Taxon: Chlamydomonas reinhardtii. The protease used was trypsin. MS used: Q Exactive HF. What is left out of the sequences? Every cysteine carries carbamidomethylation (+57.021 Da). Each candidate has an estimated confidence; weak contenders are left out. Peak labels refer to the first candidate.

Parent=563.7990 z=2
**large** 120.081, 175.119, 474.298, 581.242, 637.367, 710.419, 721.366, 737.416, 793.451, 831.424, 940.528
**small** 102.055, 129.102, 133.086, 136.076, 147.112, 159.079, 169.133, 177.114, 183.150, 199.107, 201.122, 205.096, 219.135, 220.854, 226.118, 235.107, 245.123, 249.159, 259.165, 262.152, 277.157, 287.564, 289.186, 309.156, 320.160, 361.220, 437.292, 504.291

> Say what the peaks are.
| m/z | ion |
|---|---|
| 175.119 | y1 +R |
| 262.152 | y2 +S |
| 361.220 | y3 +V |
| 474.298 | y4 +L |
| 637.367 | y5 +Y |
| 793.451 | y7 +GV |
| 940.528 | y8 +F |
| 245.123 | y2-NH3 |
| 159.079 | a2 |
| 205.096 | int FG |
| 249.159 | int YL-CO |
| 277.157 | int YL |
| 320.160 | int GVY |
| 102.055 | immonium E |
| 120.081 | immonium F |
| 136.076 | immonium Y |

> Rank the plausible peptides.
GEFGVYLVSR
P(correct): 99%
Next best: none in contention

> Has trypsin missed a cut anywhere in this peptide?
The peptide contains none.

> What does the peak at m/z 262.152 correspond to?
For m/z 262.152, the assignment is y2: the last 2 residues (SR), charge 1+.

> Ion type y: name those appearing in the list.
y1, y2, y3, y4, y5, y7 and y8.